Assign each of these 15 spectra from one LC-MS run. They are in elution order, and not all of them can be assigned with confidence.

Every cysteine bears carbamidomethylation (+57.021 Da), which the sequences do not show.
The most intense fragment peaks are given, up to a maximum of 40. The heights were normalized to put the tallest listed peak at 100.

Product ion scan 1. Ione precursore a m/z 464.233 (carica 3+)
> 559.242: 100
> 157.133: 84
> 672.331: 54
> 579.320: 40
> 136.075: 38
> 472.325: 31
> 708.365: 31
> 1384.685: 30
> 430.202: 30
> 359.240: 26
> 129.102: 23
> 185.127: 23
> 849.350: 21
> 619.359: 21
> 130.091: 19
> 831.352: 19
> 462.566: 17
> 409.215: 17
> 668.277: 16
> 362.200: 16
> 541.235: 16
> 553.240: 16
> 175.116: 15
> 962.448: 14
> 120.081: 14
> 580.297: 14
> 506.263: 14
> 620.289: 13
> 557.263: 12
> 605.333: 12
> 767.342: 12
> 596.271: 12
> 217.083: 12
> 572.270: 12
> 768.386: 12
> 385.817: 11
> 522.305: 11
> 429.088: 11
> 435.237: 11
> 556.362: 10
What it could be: none found
Precursor neutral mass: 1389.677 Da

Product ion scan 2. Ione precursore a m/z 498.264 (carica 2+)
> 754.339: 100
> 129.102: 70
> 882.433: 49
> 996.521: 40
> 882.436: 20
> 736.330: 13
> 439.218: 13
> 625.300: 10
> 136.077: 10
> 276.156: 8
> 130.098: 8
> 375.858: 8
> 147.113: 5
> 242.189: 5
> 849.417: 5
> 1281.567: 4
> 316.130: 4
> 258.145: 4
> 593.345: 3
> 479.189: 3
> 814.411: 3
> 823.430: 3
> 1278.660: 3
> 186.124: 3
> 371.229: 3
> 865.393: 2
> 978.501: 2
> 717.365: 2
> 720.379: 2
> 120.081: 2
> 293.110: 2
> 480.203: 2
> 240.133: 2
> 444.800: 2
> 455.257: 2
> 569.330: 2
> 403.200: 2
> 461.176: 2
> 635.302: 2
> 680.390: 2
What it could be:
  IKEWYEK (probable, 90%)
Explained intensity: 64%
Precursor neutral mass: 994.513 Da
Ions assigned: 129.102 y1-18, 136.077 immonium Y, 147.113 y1, 242.189 b2, 258.145 y2-18, 276.156 y2, 316.130 internal EW, 371.229 b3, 439.218 y3, 625.300 y4, 720.379 b5, 736.330 y5-18, 754.339 y5, 849.417 b6, 882.436 y6

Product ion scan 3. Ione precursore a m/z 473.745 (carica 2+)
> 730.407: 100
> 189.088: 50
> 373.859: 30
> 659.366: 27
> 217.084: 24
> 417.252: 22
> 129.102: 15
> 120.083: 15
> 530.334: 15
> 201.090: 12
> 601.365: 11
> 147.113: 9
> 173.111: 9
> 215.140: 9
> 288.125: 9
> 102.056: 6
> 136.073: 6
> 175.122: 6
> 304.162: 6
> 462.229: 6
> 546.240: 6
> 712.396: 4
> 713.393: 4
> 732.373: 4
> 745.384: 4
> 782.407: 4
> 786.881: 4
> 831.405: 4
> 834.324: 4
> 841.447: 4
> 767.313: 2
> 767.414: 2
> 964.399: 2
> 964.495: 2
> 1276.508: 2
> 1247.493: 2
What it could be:
  SEAEILER (secure, 98%)
Explained intensity: 65%
Precursor neutral mass: 945.475 Da
Ions assigned: 102.056 immonium E, 175.122 y1, 189.088 a2, 201.090 internal EA, 217.084 b2, 288.125 b3, 304.162 y2, 417.252 y3, 530.334 y4, 659.366 y5, 712.396 y6-18, 713.393 y6-17, 730.407 y6, 841.447 y7-18

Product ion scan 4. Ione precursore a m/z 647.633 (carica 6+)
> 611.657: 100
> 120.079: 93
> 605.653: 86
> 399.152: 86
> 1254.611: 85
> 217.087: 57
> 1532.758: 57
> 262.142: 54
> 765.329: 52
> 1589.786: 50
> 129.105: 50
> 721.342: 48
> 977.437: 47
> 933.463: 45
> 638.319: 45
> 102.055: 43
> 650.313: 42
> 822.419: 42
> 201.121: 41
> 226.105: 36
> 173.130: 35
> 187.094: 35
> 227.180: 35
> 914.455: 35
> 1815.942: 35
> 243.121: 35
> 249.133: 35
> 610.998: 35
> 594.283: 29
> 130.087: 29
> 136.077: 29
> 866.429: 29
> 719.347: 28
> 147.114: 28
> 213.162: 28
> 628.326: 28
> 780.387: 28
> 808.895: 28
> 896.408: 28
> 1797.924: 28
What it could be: not identified
Precursor neutral mass: 3879.754 Da

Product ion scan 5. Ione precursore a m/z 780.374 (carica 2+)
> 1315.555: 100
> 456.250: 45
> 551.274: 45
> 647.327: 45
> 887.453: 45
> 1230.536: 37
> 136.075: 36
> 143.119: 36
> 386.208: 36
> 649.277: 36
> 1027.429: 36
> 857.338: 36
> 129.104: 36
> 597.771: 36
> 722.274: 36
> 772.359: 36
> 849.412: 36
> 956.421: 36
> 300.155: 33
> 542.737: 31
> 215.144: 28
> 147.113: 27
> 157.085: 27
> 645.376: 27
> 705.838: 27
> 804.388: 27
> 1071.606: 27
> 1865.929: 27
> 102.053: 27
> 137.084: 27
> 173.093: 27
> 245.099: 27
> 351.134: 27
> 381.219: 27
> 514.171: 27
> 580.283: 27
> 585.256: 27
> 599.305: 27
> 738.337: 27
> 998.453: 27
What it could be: no confident match
Precursor neutral mass: 1558.733 Da

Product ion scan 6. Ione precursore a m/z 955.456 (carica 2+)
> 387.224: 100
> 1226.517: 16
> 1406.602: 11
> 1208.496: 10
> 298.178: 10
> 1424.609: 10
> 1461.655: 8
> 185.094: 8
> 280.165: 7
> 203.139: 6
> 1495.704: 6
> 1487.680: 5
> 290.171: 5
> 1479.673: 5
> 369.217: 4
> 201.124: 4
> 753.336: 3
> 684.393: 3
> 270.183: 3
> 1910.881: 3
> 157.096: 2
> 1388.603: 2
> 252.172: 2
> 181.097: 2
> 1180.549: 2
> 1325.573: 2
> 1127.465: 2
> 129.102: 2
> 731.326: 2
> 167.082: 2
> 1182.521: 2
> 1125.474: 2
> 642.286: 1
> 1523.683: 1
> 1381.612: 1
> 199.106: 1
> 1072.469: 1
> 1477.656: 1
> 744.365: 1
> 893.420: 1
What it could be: unknown
Precursor neutral mass: 1908.897 Da

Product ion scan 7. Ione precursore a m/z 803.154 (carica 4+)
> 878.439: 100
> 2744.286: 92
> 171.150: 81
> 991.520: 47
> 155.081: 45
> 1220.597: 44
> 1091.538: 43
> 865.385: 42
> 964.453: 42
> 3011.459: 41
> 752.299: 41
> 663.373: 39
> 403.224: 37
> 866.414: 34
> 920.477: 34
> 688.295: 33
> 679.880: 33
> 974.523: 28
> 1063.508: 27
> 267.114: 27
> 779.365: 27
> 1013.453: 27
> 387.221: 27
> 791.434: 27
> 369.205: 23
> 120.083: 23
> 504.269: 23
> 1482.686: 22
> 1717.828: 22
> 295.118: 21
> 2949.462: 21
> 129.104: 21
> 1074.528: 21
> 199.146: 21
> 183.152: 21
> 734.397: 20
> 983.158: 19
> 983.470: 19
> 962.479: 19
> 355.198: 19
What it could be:
  VVGPISGADLHGM(+15.99)LEM(+15.99)PDLRDGSNVIVTER (uncertain, 55%)
Precursor neutral mass: 3208.587 Da
Ions assigned: 171.150 a2, 199.146 b2, 355.198 internal GPIS, 504.269 y4, 663.373 b8-18, 679.880 y12^2+, 974.523 y9, 1717.828 y15, 2744.286 y25, 3011.459 y28

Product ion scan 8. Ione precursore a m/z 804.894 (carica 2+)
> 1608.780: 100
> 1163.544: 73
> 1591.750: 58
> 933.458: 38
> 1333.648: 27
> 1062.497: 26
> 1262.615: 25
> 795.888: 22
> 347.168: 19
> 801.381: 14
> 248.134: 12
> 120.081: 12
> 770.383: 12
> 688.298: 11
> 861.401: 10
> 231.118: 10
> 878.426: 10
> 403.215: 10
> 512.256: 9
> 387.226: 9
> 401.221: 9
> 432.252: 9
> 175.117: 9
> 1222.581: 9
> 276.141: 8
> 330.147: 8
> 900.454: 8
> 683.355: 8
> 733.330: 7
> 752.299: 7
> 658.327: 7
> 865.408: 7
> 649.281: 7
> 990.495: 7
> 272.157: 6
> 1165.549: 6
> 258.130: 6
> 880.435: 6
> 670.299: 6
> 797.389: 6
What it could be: unknown
Precursor neutral mass: 1607.773 Da

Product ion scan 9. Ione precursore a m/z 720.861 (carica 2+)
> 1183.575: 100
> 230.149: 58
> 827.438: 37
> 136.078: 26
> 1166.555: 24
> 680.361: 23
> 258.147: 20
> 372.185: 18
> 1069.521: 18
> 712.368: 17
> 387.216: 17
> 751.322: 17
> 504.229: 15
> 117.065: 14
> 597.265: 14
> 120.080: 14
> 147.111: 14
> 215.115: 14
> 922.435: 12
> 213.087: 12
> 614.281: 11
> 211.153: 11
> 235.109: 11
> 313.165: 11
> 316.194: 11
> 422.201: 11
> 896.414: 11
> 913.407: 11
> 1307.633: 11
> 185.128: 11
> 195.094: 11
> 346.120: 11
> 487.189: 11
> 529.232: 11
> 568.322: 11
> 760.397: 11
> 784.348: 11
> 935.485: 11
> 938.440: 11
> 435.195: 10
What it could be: unidentified
Precursor neutral mass: 1439.707 Da

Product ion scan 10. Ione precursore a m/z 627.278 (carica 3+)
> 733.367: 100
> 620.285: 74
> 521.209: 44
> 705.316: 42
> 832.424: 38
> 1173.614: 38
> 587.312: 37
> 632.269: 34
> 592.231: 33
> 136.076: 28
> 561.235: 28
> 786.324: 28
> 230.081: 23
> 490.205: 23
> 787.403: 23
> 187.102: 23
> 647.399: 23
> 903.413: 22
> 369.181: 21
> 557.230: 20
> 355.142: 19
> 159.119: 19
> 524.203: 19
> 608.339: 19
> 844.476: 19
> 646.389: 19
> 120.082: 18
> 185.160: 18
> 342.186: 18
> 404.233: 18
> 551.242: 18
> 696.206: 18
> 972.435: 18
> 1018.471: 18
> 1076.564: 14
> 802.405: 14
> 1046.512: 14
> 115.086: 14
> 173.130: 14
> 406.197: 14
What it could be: unidentified
Precursor neutral mass: 1878.812 Da

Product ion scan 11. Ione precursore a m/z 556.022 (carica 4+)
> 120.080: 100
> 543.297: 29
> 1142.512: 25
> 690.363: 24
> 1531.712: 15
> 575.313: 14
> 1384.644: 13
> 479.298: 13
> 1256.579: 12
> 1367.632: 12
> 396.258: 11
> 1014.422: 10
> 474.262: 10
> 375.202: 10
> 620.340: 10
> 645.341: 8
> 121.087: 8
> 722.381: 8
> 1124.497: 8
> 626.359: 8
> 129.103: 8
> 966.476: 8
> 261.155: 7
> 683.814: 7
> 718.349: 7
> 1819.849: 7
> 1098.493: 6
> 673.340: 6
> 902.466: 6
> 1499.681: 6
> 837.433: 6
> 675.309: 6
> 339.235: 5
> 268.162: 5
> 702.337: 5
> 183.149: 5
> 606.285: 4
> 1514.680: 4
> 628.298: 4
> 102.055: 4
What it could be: unassigned
Precursor neutral mass: 2220.059 Da

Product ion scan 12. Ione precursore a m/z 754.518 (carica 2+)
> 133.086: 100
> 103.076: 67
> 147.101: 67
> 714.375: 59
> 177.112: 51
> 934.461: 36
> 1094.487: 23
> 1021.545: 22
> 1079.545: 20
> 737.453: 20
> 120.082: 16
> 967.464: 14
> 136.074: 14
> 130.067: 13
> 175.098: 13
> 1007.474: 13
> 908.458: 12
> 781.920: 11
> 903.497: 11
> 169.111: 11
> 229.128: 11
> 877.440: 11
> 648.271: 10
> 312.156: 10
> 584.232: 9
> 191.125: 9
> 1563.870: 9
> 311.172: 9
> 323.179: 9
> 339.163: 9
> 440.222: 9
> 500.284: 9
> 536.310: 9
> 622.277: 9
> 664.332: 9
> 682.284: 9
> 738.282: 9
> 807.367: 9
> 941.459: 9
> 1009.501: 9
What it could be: not identified
Precursor neutral mass: 1507.021 Da

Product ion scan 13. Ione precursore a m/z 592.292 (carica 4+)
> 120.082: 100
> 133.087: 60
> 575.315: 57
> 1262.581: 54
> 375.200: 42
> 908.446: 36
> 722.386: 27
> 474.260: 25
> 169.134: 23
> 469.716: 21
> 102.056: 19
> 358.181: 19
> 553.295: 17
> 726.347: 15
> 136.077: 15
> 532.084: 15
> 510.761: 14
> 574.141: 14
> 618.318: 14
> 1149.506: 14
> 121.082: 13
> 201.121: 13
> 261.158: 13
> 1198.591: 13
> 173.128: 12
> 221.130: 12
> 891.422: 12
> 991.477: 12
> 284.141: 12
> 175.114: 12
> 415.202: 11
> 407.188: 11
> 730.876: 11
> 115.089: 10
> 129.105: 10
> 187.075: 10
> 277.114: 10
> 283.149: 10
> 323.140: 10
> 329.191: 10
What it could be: unknown
Precursor neutral mass: 2365.139 Da

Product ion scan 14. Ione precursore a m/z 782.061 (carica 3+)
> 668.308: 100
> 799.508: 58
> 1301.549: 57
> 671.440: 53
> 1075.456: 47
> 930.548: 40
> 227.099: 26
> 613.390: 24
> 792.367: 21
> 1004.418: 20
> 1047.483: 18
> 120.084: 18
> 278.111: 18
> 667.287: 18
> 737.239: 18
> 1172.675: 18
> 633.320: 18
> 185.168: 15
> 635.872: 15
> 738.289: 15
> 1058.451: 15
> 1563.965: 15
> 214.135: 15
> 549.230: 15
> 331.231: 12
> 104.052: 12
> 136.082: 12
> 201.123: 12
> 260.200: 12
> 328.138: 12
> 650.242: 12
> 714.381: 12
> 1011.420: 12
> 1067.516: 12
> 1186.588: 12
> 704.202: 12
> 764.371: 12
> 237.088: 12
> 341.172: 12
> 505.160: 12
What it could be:
  VLGASM(+15.99)CGPDAPEIMQGIAVALK (probable, 90%)
Explained intensity: 40%
Precursor neutral mass: 2343.161 Da
Ions assigned: 104.052 immonium M, 185.168 a2, 260.200 y2, 331.231 y3, 671.440 y7, 799.508 y8, 930.548 y9, 1004.418 b10, 1075.456 b11, 1172.675 y11, 1301.549 b13

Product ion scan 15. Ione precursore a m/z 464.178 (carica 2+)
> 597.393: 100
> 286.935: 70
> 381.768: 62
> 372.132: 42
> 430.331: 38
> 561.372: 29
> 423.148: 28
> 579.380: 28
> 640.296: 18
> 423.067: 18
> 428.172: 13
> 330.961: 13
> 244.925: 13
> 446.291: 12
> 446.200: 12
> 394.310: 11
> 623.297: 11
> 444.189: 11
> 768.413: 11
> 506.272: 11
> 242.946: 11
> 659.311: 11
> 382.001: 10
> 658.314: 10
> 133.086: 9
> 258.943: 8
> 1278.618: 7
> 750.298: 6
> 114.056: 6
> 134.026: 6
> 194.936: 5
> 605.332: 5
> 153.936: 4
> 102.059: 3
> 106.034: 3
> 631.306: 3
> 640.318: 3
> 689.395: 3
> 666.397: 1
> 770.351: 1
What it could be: no reliable match
Precursor neutral mass: 926.341 Da

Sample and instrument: organism=Cucumis melo var. momordica. The study characterises the proteome of extracellular vesicles isolated from melon phloem sap and asks how it changes in response to aphid infestation. Vesicle samples from aphid-infested and non-infested plants were analysed; each run holds two pooled samples, with two runs per condition. Experimental condition: material: phloem sap extracellular vesicles. Proteins were cut into peptides with trypsin. Acquired on TripleTOF 5600.